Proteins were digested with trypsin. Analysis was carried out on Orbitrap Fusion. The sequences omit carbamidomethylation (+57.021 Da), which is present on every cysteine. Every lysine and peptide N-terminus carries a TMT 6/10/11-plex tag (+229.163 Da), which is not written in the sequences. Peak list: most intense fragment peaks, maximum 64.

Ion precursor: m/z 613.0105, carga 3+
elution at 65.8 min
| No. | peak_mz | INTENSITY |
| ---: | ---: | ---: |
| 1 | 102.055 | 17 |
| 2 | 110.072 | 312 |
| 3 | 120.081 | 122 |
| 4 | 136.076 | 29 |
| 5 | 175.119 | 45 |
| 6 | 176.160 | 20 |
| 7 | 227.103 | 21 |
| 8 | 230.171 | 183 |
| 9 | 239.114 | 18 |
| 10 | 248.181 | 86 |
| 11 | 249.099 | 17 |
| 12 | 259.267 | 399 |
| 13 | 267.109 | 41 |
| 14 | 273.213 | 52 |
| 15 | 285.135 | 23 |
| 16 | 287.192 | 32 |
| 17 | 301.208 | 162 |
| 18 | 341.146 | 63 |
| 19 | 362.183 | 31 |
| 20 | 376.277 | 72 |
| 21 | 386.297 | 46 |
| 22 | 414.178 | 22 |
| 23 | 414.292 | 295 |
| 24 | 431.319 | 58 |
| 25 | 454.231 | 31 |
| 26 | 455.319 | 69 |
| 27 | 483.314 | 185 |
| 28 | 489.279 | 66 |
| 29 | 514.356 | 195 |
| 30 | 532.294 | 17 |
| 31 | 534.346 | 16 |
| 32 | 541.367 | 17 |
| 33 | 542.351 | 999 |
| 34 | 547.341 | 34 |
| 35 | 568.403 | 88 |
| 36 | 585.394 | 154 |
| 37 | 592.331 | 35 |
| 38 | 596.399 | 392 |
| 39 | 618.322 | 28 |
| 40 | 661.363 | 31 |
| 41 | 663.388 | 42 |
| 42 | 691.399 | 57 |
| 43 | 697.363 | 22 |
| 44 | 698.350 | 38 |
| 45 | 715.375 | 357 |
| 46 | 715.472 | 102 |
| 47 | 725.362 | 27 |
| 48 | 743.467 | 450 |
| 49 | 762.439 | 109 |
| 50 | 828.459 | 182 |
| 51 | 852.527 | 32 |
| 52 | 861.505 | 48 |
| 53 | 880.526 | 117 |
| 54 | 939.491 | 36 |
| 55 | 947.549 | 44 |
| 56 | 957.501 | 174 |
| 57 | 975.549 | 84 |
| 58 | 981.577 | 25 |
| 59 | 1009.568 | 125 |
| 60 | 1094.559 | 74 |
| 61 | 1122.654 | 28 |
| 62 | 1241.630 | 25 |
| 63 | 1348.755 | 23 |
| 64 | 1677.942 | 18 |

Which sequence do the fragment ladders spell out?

Precursor at m/z 613.0105 and 3+, hence neutral mass 1836.010 Da.

y fragments, read from the C-terminus, starting with one water and one proton (19.018):
y1 175.119: +156.101 = R
y 489.279: +314.160 = a gap that this step does not resolve
y 618.322: +129.043 = E
y 715.375: +97.053 = P
y 828.459: +113.084 = L/I
y 957.501: +129.042 = E
y 1094.559: +137.058 = H
y 1241.630: +147.071 = F
Between the last y ion and the whole peptide (MH+): 595.39 = a gap that this step does not resolve

With a proton (1.007) as the starting point, the b ladder from the N-terminus reads:
b1 287.192: +286.185 = G with the terminal +229.16
b3 483.314: +196.122 = a gap that may be P + V (this step gives no order)
b4 596.399: +113.085 = L/I
b5 743.467: +147.068 = F
b6 880.526: +137.059 = H
b7 1009.568: +129.042 = E
b8 1122.654: +113.086 = L/I
b10 1348.755: +226.101 = a gap that may be E + P (this step gives no order)

Sequence with mass gaps: G<gap 196.122>LFHELPE<gap 314.160>R. I and L are not distinguished.

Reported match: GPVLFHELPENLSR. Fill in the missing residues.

196.122 Da is PV, whose residues add up to 196.121.
314.160 Da is NLS, whose residues add up to 314.159.
Total: 1836.010 Da calculated, 1836.010 Da from the precursor.

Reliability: 0.99
Peak identities: [(743.467, "b5"), (596.399, "b4"), (715.375, "y6"), (110.072, "immonium H"), (483.314, "b3"), (230.171, "intact tag"), (828.459, "y7"), (957.501, "y8"), (1009.568, "b7"), (120.081, "immonium F"), (880.526, "b6"), (715.472, "a5"), (568.403, "a4"), (1094.559, "y9"), (455.319, "a3"), (489.279, "y4"), (341.146, "int(PEN)"), (175.119, "y1"), (267.109, "int(HE)"), (698.350, "y6-NH3"), (939.491, "y8-H2O"), (852.527, "a6"), (287.192, "b1"), (454.231, "int(LPEN)"), (618.322, "y5"), (1122.654, "b8"), (981.577, "a7"), (1241.630, "y10"), (285.135, "int(FH)"), (1348.755, "b10"), (697.363, "y6-H2O"), (414.178, "int(FHE)"), (227.103, "int(PE)"), (239.114, "int(HE-CO)"), (249.099, "int(HE-H2O)"), (102.055, "immonium E")]